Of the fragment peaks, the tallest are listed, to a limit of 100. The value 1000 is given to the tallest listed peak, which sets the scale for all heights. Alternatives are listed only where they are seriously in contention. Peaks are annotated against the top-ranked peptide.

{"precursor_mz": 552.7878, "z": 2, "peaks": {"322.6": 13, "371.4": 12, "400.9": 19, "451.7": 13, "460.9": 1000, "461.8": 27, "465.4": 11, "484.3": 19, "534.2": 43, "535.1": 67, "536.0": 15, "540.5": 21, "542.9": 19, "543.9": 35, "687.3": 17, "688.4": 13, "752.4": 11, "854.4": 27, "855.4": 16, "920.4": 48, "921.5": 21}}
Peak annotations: 460.9 = y8++ | 543.9 = p-H2O++ | 920.4 = y8 | 921.5 = y8 isotope
Call: LAPADSFLDR - 0.60
Neutral mass: 1103.561 Da

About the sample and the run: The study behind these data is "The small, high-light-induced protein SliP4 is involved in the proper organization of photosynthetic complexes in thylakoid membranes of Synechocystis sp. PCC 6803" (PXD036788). Taxon: Synechocystis sp. PCC 6803. Protease for the digest: trypsin. Instrument of acquisition: LTQ Orbitrap Velos. Expect fragment mass errors of up to 0.5 m/z.